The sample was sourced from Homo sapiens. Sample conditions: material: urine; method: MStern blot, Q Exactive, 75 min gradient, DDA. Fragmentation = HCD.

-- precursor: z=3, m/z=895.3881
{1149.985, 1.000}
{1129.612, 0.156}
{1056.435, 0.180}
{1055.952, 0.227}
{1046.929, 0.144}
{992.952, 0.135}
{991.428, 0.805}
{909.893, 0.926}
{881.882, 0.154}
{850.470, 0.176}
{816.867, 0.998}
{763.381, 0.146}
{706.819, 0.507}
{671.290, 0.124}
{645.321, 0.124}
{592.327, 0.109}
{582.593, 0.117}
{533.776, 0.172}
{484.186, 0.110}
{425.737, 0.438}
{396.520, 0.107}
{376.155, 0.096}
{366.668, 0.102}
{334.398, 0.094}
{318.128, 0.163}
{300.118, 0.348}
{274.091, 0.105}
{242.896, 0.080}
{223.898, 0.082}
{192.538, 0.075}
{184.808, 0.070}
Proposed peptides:
  [Carbamyl]-WRSTEYGEGYAC[Carbamidomethyl]DTDLRGWYR (confidence 90%)
Monoisotopic mass: 2683.1510 Da | Precursor mass error: -3.2 ppm | Intensity explained: 75% | Cleavages seen: 9 of 20 | Neutral mass: 2683.142 Da | Residues the ladder does not order: W1-R2, S3-T4, G7-E8, G9-Y10, C12-D13, T14-D15, L16-R21
Explained peaks: internal STE-H2O 300.118, internal STE 318.128, y6++ 425.737, y8++ 533.776, y10++ 671.290, y11++ 706.819, y13++ 816.867, y6 850.470, y15++ 909.893, y16++ 991.428, y17-H2O++ 1046.929, y17++ 1055.952, y19++ 1149.985